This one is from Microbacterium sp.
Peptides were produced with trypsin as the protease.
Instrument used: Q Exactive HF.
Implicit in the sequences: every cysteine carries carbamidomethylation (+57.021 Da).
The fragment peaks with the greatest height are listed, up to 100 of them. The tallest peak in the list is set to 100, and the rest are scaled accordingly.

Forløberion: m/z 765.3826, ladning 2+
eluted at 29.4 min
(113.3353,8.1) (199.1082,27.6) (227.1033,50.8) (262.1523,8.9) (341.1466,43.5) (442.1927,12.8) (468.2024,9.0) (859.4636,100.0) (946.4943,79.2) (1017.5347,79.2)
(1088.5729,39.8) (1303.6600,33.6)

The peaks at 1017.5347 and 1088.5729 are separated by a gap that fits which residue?
Observed 71.0382, residue mass 71.0371, matched to alanine (A).

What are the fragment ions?
262.15 y2; 859.46 y8; 946.49 y9; 1017.53 y10; 1088.57 y11; 1303.66 y13; 227.10 b2; 341.15 b3; 442.19 b4; 199.11 a2

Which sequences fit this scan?
PENTAASPASQTLSR (prob. 0.99)